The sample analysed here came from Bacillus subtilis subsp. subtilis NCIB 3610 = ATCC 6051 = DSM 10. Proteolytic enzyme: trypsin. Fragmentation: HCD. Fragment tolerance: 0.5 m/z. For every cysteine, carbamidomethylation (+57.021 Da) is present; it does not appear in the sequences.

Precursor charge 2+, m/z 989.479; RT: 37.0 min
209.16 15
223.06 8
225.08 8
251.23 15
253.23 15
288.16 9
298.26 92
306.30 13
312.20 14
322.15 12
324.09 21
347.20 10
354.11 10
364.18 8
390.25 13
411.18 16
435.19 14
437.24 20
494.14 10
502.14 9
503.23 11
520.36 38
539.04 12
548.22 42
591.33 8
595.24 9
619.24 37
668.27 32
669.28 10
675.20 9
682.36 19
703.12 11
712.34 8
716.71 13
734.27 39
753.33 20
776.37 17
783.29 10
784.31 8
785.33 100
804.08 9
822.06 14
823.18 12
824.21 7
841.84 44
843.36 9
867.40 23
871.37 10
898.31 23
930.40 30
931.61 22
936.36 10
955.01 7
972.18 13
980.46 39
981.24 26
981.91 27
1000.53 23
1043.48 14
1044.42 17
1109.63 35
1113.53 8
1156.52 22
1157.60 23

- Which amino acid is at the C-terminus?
  R = arginine.

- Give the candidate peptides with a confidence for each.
  FGTYSHELLFDEQVHR 0.99

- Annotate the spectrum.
  980.46 is prec-H2O++, 668.27 is y5, 930.40 is y7, 1156.52 is y9, 411.18 is y3, 1043.48 is y8, 312.20 is y2, 306.30 is b3, 783.29 is y6, 669.28 is y5 iso1, 675.20 is b6-H2O, 288.16 is b3-H2O

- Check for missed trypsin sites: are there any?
  No.

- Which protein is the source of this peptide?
  Uncharacterized protein YfjC (yfjC, O31556), residues 105 to 120.

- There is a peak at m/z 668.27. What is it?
  At m/z 668.27 the ion is y5, which denotes the last 5 residues (EQVHR), charge 1+.

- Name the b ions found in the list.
  b3.